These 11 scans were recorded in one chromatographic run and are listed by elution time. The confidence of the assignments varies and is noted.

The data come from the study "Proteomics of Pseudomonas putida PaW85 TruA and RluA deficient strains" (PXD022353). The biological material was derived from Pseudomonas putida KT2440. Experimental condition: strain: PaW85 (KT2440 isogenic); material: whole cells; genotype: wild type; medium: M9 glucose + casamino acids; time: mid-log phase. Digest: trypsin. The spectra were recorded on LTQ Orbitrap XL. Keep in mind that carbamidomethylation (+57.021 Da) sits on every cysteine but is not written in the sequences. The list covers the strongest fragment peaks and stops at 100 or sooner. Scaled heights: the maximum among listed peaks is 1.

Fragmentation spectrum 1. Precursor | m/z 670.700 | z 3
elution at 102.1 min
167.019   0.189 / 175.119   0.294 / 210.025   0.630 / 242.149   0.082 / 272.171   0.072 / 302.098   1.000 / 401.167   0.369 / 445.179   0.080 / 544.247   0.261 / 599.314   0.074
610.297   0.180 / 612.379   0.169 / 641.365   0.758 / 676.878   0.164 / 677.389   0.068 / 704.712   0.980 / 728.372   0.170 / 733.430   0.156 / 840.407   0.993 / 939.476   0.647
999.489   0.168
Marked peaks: y1+ +R at 175.12, y2+ +P at 272.17, y5+ +NIL at 612.38, y12++ at 641.37, y13++ +A at 676.88, y14++ +L at 733.43, b4+ at 445.18, b5+ +V at 544.25, b7+ +LA at 728.37
ID: GYSHVLAPATTNGKNILPR with an M+1 precursor
Probability correct: 90%
Other possibilities: -
Modified residues: none; Calculated monoisotopic mass: 2008.0854 Da; Bond coverage: 7 of 18; Source protein: Electron transfer flavoprotein subunit alpha (etfA, Q88F97); Order not fixed by the main ion series: G1-H4, P8-K14, N15-L17

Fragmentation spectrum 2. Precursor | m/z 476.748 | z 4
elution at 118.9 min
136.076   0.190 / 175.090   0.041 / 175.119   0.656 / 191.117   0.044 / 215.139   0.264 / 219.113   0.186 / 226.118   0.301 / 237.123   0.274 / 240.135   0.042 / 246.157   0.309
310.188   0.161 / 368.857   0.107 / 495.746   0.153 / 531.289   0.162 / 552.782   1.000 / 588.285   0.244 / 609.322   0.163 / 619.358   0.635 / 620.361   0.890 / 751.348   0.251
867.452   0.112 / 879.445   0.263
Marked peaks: y1+ +R at 175.12, y3++ +FE at 226.12, y4+ +H at 588.29, y5+ +Y at 751.35, y6+ +K at 879.45, y8++ +PQ at 552.78, y8+++ at 368.86, y9++ +L at 609.32, y7-NH3++ at 495.75, a2+ at 215.14, immonium Y at 136.08
ID: LENDTLLPQKYHFER with an M+1 precursor
Probability correct: 98%
Other possibilities: -
Modified residues: none; Calculated monoisotopic mass: 1901.9636 Da; Bond coverage: 7 of 14; Source protein: Dehydrogenase (PP_1663, Q88MB1); Order not fixed by the main ion series: L1-L6, P8-Q9, F13-E14

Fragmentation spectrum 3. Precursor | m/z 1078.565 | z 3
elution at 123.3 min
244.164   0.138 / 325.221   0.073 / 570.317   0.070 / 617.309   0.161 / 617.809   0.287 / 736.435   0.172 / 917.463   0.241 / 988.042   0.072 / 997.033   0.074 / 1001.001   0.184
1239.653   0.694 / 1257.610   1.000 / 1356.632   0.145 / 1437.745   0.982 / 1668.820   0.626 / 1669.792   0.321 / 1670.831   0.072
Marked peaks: y2+ +PK at 244.16, y5+ +PTQ at 570.32, y8+ +PYS at 917.46, y11+ +PNE at 1257.61, y15+ at 1668.82, y18++ +PVK at 997.03, y26++ at 1437.75, b12+ at 1239.65, b19++ at 988.04, internal PVK at 325.22
ID: ATGKPLTQVDEVPVKPSNIPNEPYSPTQPK with an M+2 precursor
Probability correct: 60%
Other possibilities: -

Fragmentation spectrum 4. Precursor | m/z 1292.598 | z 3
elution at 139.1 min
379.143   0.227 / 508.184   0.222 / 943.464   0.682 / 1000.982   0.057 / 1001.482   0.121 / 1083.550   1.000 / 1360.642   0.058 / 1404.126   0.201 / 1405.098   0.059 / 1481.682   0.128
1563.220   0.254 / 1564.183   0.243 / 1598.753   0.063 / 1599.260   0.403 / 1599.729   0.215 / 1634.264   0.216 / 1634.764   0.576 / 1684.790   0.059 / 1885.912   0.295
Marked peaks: y17+ at 1885.91, y17++ at 943.46, y18++ +D at 1000.98, y27++ at 1481.68, y28++ +Y at 1563.22, y29++ +A at 1598.75, y30++ +A at 1634.26, b3+ +CAF at 379.14, b4+ +E at 508.18, y18++ iso1 at 1001.48, y29++ iso1 at 1599.26, y30++ iso1 at 1634.76
ID: CAFEVAAYDQGANVTYIDPNSSQIGHKESMKDTAR with an M+2 precursor
Probability correct: 60%
Other possibilities: -

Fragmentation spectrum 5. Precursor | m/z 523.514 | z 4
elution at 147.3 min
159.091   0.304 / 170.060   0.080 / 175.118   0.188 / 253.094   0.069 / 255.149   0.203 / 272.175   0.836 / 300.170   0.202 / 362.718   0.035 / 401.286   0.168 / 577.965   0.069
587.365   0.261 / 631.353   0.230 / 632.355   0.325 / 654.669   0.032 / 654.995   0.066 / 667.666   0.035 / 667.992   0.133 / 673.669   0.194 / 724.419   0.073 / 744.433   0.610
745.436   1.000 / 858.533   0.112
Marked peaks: y1+ +R at 175.12, y3+ +LL at 401.29, y4+ +W at 587.37, y5+ +H at 724.42, y5++ at 362.72, y13+++ at 577.97, y16+++ +GTE at 673.67, immonium W at 159.09
ID: AGTEWLRDHNADHWLLR with an M+1 precursor
Probability correct: 90%
Other possibilities: -
Modified residues: none; Calculated monoisotopic mass: 2089.0242 Da; Bond coverage: 6 of 16; Source protein: dGMP, dTMP, dhydroxyCMP kinase (PP_1964, Q88LG8); Order not fixed by the main ion series: G2-E4, W5-D12

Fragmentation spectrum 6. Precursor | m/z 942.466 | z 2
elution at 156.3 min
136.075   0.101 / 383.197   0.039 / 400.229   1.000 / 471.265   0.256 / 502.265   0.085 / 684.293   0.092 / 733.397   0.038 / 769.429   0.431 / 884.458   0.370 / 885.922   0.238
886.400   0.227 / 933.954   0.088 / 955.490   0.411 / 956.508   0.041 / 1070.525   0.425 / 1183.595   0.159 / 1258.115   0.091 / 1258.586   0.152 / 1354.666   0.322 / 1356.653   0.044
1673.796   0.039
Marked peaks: y4+ at 400.23, y5+ +A at 471.27, y8+ +GQL at 769.43, y9+ +N[Deamidated] at 884.46, y10+ +A at 955.49, y11+ +D at 1070.53, y12+ +L at 1183.60, y14+ +GN at 1354.67, y17+ +DGF at 1673.80, y18++ +P at 885.92, b4+ at 383.20, b7-NH3+ at 684.29, p-NH3++ at 933.95
ID: LPDGFGNLDAN[Deamidated]GQLAPGAR
Probability correct: 99%
Other possibilities: -
Modified residues: deamidation on N11; Calculated monoisotopic mass: 1882.9173 Da; Bond coverage: 11 of 18; Source protein: Aldose-ketose isomerase (yihS, Q88P39); Order not fixed by the main ion series: D3-G4, G6-N7, G12-L14, P16-R19

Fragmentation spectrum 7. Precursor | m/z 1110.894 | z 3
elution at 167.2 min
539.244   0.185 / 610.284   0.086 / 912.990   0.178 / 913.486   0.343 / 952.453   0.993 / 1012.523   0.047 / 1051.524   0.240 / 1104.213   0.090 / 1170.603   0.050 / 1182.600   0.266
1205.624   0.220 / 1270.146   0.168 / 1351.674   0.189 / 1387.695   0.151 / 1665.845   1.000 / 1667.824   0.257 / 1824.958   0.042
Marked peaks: y17+ at 1824.96, y17++ at 912.99, y19++ +AQ at 1012.52, y23++ at 1205.62, y24++ +E at 1270.15, y25++ +Y at 1351.67, b5-NH3+ at 539.24, b6-NH3+ at 610.28, p-H2O+++ at 1104.21, y17++ iso1 at 913.49
ID: QLQDAAYEASDLAQPAQDLNLKVHTSAAFGR with an M+2 precursor
Probability correct: 45%
Other possibilities: Q[Deamidated]LQDAAYEASDLAQPAQDLNLKVHTSAAFGR with an M+1 precursor (10%)
The 1 Da shift has two readings: isotope or deamidation.

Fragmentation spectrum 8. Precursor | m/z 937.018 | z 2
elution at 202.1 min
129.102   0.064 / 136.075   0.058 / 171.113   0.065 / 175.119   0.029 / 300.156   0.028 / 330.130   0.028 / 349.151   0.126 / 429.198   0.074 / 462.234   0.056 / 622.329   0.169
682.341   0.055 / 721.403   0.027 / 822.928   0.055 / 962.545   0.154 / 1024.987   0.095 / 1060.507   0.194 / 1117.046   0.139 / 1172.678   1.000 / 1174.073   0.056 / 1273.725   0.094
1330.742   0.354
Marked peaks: y1+ +R at 175.12, y5+ at 622.33, y6+ +V at 721.40, y9+ +GAL at 962.55, y11+ +PL at 1172.68, y12+ +T at 1273.73, y13+ +G at 1330.74, b2+ +VA at 171.11, b3+ +E at 300.16, b4+ +E at 429.20, b7-H2O+ at 682.34, internal AEE at 330.13, internal GYQ at 349.15, immonium Y at 136.08
ID: VAEELGTPLGALVGYQVR with an M+1 precursor
Probability correct: 65%
Other possibilities: VAEEIGTPLGALVGYQVR with an M+1 precursor (25%); VAEELGTPLGGLIGYQVR with an M+1 precursor (10%)

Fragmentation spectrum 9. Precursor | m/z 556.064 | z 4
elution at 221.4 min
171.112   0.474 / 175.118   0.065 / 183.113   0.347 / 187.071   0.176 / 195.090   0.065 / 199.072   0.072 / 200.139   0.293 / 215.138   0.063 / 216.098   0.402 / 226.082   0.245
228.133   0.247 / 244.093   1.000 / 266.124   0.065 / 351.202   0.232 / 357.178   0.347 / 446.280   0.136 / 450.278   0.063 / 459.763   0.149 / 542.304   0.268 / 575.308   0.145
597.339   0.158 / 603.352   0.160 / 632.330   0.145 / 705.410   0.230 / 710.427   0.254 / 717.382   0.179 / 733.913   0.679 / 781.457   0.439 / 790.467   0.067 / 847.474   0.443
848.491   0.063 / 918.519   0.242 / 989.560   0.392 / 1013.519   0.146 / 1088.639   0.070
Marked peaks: y3+ +GFK at 351.20, y4+ +V at 450.28, y5+ +F at 597.34, y6+ +L at 710.43, y7+ +A at 781.46, y8+ +H at 918.52, y8++ at 459.76, y9+ +A at 989.56, y10+ +V at 1088.64, y13++ +HAL at 705.41, y14++ +G at 733.91, y15++ +I at 790.47, y16++ +N at 847.47, b2+ +GI at 171.11, internal IN-CO at 200.14, internal NE-CO at 216.10, internal NE-H2O at 226.08, internal IN at 228.13, internal NE at 244.09, internal GHA at 266.12, internal INE at 357.18
ID: GINELNIGHALVAHALFVGFK with an M+1 precursor
Probability correct: 98%
Other possibilities: -
Modified residues: none; Calculated monoisotopic mass: 2219.2215 Da; Bond coverage: 13 of 20; Source protein: Pyridoxine 5'-phosphate synthase (pdxJ, Q88MY2); Order not fixed by the main ion series: G1-I2, N3-L5, H9-L11, G19-K21

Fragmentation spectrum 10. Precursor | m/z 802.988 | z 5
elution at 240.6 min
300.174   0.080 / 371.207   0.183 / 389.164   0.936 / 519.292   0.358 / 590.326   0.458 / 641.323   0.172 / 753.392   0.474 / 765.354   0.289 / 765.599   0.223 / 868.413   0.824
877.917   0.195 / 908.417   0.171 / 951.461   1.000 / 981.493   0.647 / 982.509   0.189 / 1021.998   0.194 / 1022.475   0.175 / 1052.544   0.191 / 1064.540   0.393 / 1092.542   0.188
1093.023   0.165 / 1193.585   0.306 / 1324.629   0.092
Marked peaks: y5+ at 641.32, y7+ +FY at 951.46, y8+ +L at 1064.54, y9+ +E at 1193.59, y10+ +M at 1324.63, b3+ +MAW at 389.16, internal AWL at 371.21
ID: MAWLAAGAVPGKVEKVDASELATM[Oxidation]DEMELFYDHLEK
Probability correct: 50%
Other possibilities: MAWLAAGEAPGKVEKVDAAELATMDEMELFYDHLEK with an M+2 precursor (10%)
Another sequence also explains some of the peaks.

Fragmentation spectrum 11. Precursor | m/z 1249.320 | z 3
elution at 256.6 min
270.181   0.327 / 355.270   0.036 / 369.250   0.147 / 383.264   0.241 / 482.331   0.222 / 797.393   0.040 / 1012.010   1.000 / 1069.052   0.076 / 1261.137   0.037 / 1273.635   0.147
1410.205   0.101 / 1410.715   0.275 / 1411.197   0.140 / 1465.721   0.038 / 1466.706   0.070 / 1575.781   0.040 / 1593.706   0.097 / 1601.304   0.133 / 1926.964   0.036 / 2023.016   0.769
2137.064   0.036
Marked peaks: y18+ at 2023.02, y18++ at 1012.01, y26++ at 1410.21, b3+ +IVG at 270.18, b4+ +I at 383.26, b5+ +V at 482.33, y27-NH3++ at 1465.72, a4+ at 355.27, internal VGIV at 369.25, y26++ iso1 at 1410.72
ID: IVGIVISDQPDSPSTVLPPDDETQGIADHLINFLK with an M+2 precursor
Probability correct: 60%
Other possibilities: -